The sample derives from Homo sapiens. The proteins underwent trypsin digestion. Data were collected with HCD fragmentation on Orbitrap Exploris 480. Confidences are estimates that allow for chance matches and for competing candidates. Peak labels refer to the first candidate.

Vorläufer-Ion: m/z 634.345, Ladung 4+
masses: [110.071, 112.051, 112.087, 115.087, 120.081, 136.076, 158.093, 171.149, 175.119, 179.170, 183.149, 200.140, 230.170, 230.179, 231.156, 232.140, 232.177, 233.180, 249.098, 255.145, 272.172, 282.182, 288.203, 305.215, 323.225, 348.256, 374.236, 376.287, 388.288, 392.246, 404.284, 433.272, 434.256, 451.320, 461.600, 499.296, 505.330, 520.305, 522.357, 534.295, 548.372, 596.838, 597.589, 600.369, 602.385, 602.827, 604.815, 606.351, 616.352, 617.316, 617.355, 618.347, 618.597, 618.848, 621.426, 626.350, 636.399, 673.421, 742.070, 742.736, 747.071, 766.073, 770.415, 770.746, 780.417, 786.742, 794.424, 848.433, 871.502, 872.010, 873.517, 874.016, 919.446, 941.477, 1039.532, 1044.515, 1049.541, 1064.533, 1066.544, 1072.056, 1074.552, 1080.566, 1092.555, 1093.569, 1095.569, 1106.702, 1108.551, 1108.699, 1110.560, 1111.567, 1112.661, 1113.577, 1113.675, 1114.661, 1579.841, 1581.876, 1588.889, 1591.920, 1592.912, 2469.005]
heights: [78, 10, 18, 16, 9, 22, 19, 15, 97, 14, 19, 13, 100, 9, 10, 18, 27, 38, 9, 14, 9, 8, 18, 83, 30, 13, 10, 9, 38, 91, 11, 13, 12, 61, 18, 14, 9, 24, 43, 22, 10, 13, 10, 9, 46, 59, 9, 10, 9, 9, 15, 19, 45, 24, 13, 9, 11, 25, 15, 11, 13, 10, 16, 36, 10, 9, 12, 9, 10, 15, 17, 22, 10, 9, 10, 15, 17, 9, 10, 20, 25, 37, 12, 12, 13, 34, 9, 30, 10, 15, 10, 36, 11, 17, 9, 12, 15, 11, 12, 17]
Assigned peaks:
451.32  y1
522.36  y2
621.43  y3
600.37  y7++
392.25  b1
602.39  b3
673.42  b4
505.33  y2-NH3
618.35  precursor-CH4SO++++
110.07  immonium H
112.09  immonium R-NH3
305.22  intact tag
618.60  precursor-CH4SO++++ isotope
618.85  precursor-CH4SO++++ 2nd isotope
Peptide: [+304.2071]-SPLAQM[+15.9949]EEERREHVAK[+304.2071]
Est. probability: 0.90
Chemical formula: C95[13C]14H182N28[15N]4O34S
Share of listed intensity explained: 27%
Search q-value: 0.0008
Protein: Septin-7 (SEPTIN7, Q16181)
Precursor neutral mass: 2533.351 Da